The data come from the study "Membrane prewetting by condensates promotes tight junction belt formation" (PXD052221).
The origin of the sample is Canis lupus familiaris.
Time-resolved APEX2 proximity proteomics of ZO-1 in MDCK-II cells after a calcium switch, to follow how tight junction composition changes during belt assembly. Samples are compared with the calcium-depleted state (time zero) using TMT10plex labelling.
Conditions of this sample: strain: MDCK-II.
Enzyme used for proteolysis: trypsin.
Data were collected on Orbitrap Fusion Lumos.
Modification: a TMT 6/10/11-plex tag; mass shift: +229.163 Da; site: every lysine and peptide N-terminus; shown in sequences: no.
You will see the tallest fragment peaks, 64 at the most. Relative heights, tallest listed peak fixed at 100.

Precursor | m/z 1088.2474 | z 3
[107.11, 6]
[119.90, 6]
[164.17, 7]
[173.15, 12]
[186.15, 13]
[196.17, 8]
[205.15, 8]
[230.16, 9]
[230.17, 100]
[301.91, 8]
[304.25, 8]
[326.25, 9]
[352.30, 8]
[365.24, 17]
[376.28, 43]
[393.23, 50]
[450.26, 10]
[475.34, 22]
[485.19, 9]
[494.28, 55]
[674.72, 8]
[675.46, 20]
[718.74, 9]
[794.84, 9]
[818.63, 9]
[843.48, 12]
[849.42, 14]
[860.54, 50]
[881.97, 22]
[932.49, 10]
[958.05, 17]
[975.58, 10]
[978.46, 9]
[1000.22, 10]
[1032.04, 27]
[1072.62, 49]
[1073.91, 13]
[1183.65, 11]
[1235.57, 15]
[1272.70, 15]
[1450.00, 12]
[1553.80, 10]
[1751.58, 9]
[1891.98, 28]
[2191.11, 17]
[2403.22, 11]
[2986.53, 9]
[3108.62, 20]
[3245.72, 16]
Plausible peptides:
* YTPEEEQELGKEVAEPDGQSLVK [99%]
Mods: only the fixed ones; Formula: C135[13C]12H235N30[15N]3O49; Precursor mass error: -0.7 ppm; Explained intensity: 65%; Precursor neutral mass: 3261.720 Da
Fragment assignments: tag ion 230.17; a1 365.24; y1 376.28; b1 393.23; y2 475.34; b2 494.28; y4 675.46; b5 849.42; y6 860.54; b11^2 881.97; y14^2 958.05; y7 975.58; b6 978.46; y8 1072.62; y9-H2O 1183.65; b8 1235.57; y10 1272.70; b12 1891.98; b15 2191.11; b17 2403.22